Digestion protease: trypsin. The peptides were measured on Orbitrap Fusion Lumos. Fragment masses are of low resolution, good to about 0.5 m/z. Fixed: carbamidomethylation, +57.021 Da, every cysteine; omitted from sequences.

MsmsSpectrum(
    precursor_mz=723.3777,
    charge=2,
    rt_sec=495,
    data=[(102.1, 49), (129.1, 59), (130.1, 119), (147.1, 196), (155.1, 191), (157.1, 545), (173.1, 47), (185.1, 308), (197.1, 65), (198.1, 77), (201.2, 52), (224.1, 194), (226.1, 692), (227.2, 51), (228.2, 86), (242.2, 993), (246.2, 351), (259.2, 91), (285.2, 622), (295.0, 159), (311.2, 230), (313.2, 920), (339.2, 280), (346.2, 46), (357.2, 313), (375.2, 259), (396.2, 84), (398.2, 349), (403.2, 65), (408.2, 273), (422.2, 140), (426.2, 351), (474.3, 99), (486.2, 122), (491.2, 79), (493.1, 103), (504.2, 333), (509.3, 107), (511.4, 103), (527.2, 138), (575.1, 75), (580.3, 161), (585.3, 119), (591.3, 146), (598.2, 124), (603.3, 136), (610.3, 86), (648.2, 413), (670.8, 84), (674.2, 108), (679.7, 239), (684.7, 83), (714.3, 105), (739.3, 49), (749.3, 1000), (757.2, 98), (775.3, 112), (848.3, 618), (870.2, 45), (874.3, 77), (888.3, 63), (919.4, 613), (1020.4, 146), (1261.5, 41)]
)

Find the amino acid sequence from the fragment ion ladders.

At charge 2+, a precursor m/z of 723.3777 gives a neutral mass of 1444.741 Da.

Reading from the C-terminal end, the y series starts at water plus a proton (19.018):
y1 147.1: +128.1 = K/Q
y2 246.2: +99.1 = V
y3 375.2: +129.0 = E
y4 504.2: +129.0 = E
y5 591.3: +87.1 = S
y6 648.2: +56.9 = G
y7 749.3: +101.1 = T
y8 848.3: +99.0 = V
y9 919.4: +71.1 = A
y10 1020.4: +101.0 = T
y ion 1261.5: +241.1 = a gap consistent with K/Q + L/I
The last y ion falls 184.2 short of MH+, which corresponds to a gap consistent with A + L/I, or P + S

Reading the b ions from the N-terminus, with a proton (1.007) as the start:
b2 185.1: +184.1 = a gap consistent with A + L/I, or P + S
b3 242.2: +57.1 = G
b4 313.2: +71.0 = A
b5 426.2: +113.0 = L/I
b6 527.2: +101.0 = T
b7 598.2: +71.0 = A

These singly charged ions give only part of the sequence: {184.1}GALTAVTGSEEV(K/Q). Mass does not tell L from I, so L stands for either.

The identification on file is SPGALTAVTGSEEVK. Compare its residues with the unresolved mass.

SP weighs 184.085, for the gap of 184.1.
Calculated mass 1444.741 Da; observed 1444.741 Da.

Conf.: 99%
Fragment matches: 129.1 [y1-H2O+], 130.1 [y1-NH3+], 147.1 [y1+], 157.1 [a2+], 185.1 [b2+], 224.1 [b3-H2O+], 228.2 [y2-H2O+], 242.2 [b3+], 246.2 [y2+], 295.0 [b4-H2O+], 313.2 [b4+], 357.2 [y3-H2O+], 375.2 [y3+], 398.2 [a5+], 408.2 [b5-H2O+], 426.2 [b5+], 486.2 [y4-H2O+], 504.2 [y4+], 509.3 [b6-H2O+], 527.2 [b6+], 580.3 [b7-H2O+], 591.3 [y5+], 598.2 [b7+], 603.3 [y12++], 648.2 [y6+], 679.7 [y14++], 714.3 [prec-H2O++], 749.3 [y7+], 848.3 [y8+], 919.4 [y9+], 1020.4 [y10+], 1261.5 [y13+]